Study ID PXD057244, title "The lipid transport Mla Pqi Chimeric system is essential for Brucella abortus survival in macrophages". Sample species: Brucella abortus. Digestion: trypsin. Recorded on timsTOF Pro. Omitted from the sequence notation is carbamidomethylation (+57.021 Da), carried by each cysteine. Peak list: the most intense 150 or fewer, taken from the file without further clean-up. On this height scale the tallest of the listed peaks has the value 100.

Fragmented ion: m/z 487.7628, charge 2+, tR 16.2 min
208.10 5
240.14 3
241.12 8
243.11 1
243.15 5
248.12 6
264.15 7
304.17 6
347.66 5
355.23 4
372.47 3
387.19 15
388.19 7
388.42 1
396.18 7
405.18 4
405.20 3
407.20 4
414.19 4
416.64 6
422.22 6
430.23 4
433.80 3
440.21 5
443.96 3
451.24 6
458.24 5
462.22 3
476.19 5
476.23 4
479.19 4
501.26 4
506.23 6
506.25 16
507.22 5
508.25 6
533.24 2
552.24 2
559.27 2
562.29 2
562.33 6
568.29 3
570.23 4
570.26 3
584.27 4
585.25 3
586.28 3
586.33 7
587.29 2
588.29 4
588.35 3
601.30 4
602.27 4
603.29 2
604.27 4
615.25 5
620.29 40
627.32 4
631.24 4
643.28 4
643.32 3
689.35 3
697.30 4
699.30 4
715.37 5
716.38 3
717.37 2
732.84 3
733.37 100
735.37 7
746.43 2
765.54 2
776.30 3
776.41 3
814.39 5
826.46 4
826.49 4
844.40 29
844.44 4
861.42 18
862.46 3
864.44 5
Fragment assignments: 405.20 y3, 506.25 y4, 620.29 y5, 733.37 y6, 861.42 y7, 355.23 b3, 387.19 y3-18, 602.27 y5-18, 715.37 y6-18, 844.40 y7-17, 422.22 y7-18^2, 388.19 y3-18+i
Peptide matches:
* LQLNTEEK, 0.99
PTMs: none; Chemical formula: C41H71N11O16; Monoisotopic mass: 973.5080 Da; Matched intensity: 47%; Bond coverage: 5 of 7; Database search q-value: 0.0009; Source protein: Fructose-1,6-bisphosphatase (glpX, Q57CM3); Protein's organism: Brucella abortus; Neutral mass: 973.511 Da; Order taken from the database: E6-K8